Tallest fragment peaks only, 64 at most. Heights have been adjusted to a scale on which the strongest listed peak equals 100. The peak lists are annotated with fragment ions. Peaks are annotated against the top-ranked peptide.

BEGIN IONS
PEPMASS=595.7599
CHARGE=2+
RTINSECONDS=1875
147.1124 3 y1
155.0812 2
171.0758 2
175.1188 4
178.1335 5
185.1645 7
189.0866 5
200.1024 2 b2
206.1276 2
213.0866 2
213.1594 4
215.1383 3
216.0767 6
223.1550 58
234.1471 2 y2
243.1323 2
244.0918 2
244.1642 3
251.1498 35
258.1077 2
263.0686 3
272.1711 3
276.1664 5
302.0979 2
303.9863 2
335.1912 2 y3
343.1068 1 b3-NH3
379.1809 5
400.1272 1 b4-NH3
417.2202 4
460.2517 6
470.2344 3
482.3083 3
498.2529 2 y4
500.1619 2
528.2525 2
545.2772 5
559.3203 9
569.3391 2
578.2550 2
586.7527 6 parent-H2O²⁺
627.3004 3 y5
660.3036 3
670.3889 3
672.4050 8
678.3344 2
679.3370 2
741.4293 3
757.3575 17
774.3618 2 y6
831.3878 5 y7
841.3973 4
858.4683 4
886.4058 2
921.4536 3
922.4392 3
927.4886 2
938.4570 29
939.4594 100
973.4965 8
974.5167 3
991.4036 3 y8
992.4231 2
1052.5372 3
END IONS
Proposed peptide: QAC[+57.0215]GFEYTSK (highly likely, 90%)
Mods: carbamidomethylation on C3
Molecular formula: C51H75N13O18S
Calculated mass: 1189.5074 Da
Precursor mass error: -1.8 ppm
Intensity explained: 8%
Bonds covered: 8 of 9
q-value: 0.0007
Precursor neutral mass: 1189.505 Da

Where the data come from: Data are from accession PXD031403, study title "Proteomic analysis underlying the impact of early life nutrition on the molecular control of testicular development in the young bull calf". Organism of origin: Bos taurus. The sample: material: testes parenchyma. Proteins were cut into peptides with trypsin. MS2 spectra: HCD, acquired on Q Exactive.